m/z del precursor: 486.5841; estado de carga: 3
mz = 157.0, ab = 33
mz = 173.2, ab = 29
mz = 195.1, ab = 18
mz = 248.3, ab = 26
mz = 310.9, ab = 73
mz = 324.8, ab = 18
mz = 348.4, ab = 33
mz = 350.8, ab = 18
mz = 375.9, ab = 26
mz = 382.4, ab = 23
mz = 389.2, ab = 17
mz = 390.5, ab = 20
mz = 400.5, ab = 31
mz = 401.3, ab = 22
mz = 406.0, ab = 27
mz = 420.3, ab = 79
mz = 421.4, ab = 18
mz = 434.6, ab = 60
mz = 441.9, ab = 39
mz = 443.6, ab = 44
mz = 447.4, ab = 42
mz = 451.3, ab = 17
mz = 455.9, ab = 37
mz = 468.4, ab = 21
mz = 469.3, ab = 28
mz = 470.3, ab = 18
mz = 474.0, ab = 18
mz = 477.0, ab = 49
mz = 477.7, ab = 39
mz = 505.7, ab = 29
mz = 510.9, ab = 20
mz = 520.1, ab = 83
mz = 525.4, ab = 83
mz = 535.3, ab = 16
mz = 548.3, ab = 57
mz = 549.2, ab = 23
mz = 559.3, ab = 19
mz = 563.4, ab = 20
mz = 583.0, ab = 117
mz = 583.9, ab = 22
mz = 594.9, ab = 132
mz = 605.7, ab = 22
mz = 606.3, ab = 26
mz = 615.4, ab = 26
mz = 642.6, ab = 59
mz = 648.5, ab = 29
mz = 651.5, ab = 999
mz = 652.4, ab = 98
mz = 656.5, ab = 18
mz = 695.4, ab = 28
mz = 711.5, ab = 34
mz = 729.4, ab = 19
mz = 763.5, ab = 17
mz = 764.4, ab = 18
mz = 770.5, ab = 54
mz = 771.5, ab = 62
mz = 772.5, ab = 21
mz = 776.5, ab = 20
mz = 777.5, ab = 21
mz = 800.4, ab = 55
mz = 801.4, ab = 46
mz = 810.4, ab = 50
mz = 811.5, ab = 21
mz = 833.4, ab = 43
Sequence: GVIAHAVDFQGDTK
Certainty: high, 99%
Next best: none in contention
Theoretical neutral mass: 1456.7310 Da; Error: -0.4 ppm; Bonds covered: 6 of 13; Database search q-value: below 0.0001
Fragment assignments:
mz = 157.0, ab = 33, assignment = b2
mz = 173.2, ab = 29, assignment = ?
mz = 195.1, ab = 18, assignment = ?
mz = 248.3, ab = 26, assignment = y2
mz = 310.9, ab = 73, assignment = ?
mz = 324.8, ab = 18, assignment = ?
mz = 348.4, ab = 33, assignment = ?
mz = 350.8, ab = 18, assignment = ?
mz = 375.9, ab = 26, assignment = ?
mz = 382.4, ab = 23, assignment = b8(2+)
mz = 389.2, ab = 17, assignment = ?
mz = 390.5, ab = 20, assignment = ?
mz = 400.5, ab = 31, assignment = ?
mz = 401.3, ab = 22, assignment = ?
mz = 406.0, ab = 27, assignment = y7(2+)
mz = 420.3, ab = 79, assignment = y4
mz = 421.4, ab = 18, assignment = y4 iso1
mz = 434.6, ab = 60, assignment = ?
mz = 441.9, ab = 39, assignment = ?
mz = 443.6, ab = 44, assignment = ?
mz = 447.4, ab = 42, assignment = ?
mz = 451.3, ab = 17, assignment = ?
mz = 455.9, ab = 37, assignment = ?
mz = 468.4, ab = 21, assignment = ?
mz = 469.3, ab = 28, assignment = ?
mz = 470.3, ab = 18, assignment = ?
mz = 474.0, ab = 18, assignment = ?
mz = 477.0, ab = 49, assignment = ?
mz = 477.7, ab = 39, assignment = ?
mz = 505.7, ab = 29, assignment = ?
mz = 510.9, ab = 20, assignment = ?
mz = 520.1, ab = 83, assignment = b10(2+)
mz = 525.4, ab = 83, assignment = ?
mz = 535.3, ab = 16, assignment = ?
mz = 548.3, ab = 57, assignment = ?
mz = 549.2, ab = 23, assignment = ?
mz = 559.3, ab = 19, assignment = ?
mz = 563.4, ab = 20, assignment = ?
mz = 583.0, ab = 117, assignment = ?
mz = 583.9, ab = 22, assignment = ?
mz = 594.9, ab = 132, assignment = y11(2+)
mz = 605.7, ab = 22, assignment = ?
mz = 606.3, ab = 26, assignment = ?
mz = 615.4, ab = 26, assignment = ?
mz = 642.6, ab = 59, assignment = ?
mz = 648.5, ab = 29, assignment = b7
mz = 651.5, ab = 999, assignment = y12(2+)
mz = 652.4, ab = 98, assignment = ?
mz = 656.5, ab = 18, assignment = ?
mz = 695.4, ab = 28, assignment = y6
mz = 711.5, ab = 34, assignment = ?
mz = 729.4, ab = 19, assignment = ?
mz = 763.5, ab = 17, assignment = b8
mz = 764.4, ab = 18, assignment = ?
mz = 770.5, ab = 54, assignment = ?
mz = 771.5, ab = 62, assignment = ?
mz = 772.5, ab = 21, assignment = ?
mz = 776.5, ab = 20, assignment = ?
mz = 777.5, ab = 21, assignment = ?
mz = 800.4, ab = 55, assignment = ?
mz = 801.4, ab = 46, assignment = ?
mz = 810.4, ab = 50, assignment = y7
mz = 811.5, ab = 21, assignment = y7 iso1
mz = 833.4, ab = 43, assignment = ?

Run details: Organisms in this study: Bathymodiolus thermophilus and Bathymodiolus azoricus. Experimental condition: material: gill tissue. Digestion: trypsin. MS2 resolution: low (0.5 m/z tolerance).